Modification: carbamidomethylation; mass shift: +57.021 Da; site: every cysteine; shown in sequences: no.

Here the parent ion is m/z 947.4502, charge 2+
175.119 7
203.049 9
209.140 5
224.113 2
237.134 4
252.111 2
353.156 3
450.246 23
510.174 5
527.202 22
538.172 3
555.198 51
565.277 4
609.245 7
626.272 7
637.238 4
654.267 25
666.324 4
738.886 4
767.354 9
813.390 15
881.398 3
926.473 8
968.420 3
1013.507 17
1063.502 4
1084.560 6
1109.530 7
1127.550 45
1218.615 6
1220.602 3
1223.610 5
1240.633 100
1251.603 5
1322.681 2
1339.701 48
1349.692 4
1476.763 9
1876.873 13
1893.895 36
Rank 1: [+42.0106]-CTNHVINSIFTDFQR 0.99
Modified residues: acetylation on the N-terminus
Precursor error: +1.0 ppm
Bond coverage: 12 of 14
Organism: Trichoplusia ni
Neutral mass: 1892.886 Da
Order not shown by the fragments: T2-N3, F13-Q14
Explained peaks:
175.119 7 y1+
203.049 9 b1+
209.140 5 internal HV-CO
224.113 2 internal NH-CO
237.134 4 internal HV
252.111 2 internal NH
353.156 3 internal TNH
450.246 23 y3+
510.174 5 ?
527.202 22 a4+
538.172 3 b4-NH3+
555.198 51 b4+
565.277 4 y4+
609.245 7 ?
626.272 7 a5+
637.238 4 b5-NH3+
654.267 25 b5+
666.324 4 y5+
738.886 4 y12++
767.354 9 b6+
813.390 15 y6+
881.398 3 b7+
926.473 8 y7+
968.420 3 b8+
1013.507 17 y8+
1063.502 4 b9-H2O+
1084.560 6 ?
1109.530 7 y9-H2O+
1127.550 45 y9+
1218.615 6 ?
1220.602 3 ?
1223.610 5 y10-NH3+
1240.633 100 y10+
1251.603 5 ?
1322.681 2 y11-NH3+
1339.701 48 y11+
1349.692 4 ?
1476.763 9 y12+
1876.873 13 ?
1893.895 36 prec+

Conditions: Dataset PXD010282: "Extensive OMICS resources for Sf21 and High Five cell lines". The study's record names Spodoptera frugiperda and Trichoplusia ni. Sample details: strain: High Five; material: cells; extract: tryptic peptides, high pH reversed-phase prefractionated; method: MaxQuant Andromeda peak list, HCD FTMS. Protein digestion was performed with trypsin. Where isotope peaks gave a fragment's charge, it was converted to its singly charged m/z.